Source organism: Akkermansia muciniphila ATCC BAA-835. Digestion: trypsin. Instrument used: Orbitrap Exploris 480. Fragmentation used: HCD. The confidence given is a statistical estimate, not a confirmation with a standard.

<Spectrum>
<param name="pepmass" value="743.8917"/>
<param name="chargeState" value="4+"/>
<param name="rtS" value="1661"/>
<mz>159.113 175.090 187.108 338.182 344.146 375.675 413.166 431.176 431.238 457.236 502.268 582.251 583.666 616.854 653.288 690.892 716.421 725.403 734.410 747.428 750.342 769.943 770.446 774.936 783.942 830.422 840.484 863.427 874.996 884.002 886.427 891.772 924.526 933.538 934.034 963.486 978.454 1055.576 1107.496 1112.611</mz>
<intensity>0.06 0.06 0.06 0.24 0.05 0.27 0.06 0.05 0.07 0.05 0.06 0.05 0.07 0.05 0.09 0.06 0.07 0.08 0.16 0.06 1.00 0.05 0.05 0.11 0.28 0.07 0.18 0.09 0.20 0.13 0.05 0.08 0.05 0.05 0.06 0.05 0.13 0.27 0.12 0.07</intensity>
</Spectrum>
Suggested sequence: KLRPHDKYLSAASVISVEDIPAEDYR [99%]
Monoisotopic mass: 2971.5403 Da
Error: -0.9 ppm
Intensity explained: 82%
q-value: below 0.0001
Protein match: Transcription termination factor Rho (rho, B2UR37)
Residues: 162-187
Taxon: Akkermansia muciniphila
Order taken from the database: K1-D6, K7-A12, E23-D24, Y25-R26
Marked peaks:
159.11: internal SV-28
187.11: internal SV
338.18: y2
344.15: internal VED
375.68: y6^2
413.17: internal PAED
431.18: internal SVED
582.25: y4
653.29: y5
690.89: b12^2
725.40: b13-18^2
734.41: b13^2
747.43: b6
750.34: y6
774.94: b14-18^2
783.94: b14^2
840.48: b15^2
863.43: y7
875.00: b16-18^2
884.00: b16^2
924.53: b17-18^2
933.54: b17^2
934.03: b17^2 13C
978.45: y8
1055.58: b19^2
1107.50: y9